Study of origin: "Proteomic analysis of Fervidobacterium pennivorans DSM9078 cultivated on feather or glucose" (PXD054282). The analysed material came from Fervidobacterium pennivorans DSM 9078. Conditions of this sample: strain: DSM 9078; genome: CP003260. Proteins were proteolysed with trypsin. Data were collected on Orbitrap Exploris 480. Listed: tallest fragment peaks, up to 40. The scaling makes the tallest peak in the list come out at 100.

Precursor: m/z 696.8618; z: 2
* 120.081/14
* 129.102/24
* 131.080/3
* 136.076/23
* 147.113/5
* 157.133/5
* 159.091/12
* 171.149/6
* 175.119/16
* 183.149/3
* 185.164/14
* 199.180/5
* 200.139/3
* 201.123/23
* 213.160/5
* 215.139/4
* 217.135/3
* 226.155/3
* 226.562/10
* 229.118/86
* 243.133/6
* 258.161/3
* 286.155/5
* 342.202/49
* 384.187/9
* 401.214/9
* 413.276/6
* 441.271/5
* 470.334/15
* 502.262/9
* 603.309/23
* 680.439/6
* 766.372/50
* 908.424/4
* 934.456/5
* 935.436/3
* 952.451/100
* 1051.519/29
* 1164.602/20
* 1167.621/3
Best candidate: VELVWYTTPER
Match probability: 99%
PTMs: none | Formula: C65H97N15O19 | Calculated mass: 1391.7085 Da | Error: +0.4 ppm | Protein's organism: Fervidobacterium pennivorans | Precursor neutral mass: 1391.709 Da
Assigned peaks:
* 120.081/14 ?
* 129.102/24 ?
* 131.080/3 ?
* 136.076/23 Y immonium
* 147.113/5 ?
* 157.133/5 ?
* 159.091/12 W immonium
* 171.149/6 ?
* 175.119/16 y1
* 183.149/3 ?
* 185.164/14 internal-LV-28
* 199.180/5 ?
* 200.139/3 ?
* 201.123/23 a2
* 213.160/5 internal-LV
* 215.139/4 internal-EL-28
* 217.135/3 ?
* 226.155/3 ?
* 226.562/10 ?
* 229.118/86 b2
* 243.133/6 internal-EL
* 258.161/3 internal-VW-28
* 286.155/5 internal-VW
* 342.202/49 b3
* 384.187/9 y3-17
* 401.214/9 y3
* 413.276/6 a4
* 441.271/5 b4
* 470.334/15 ?
* 502.262/9 y4
* 603.309/23 y5
* 680.439/6 ?
* 766.372/50 y6
* 908.424/4 ?
* 934.456/5 ?
* 935.436/3 ?
* 952.451/100 y7
* 1051.519/29 y8
* 1164.602/20 y9
* 1167.621/3 ?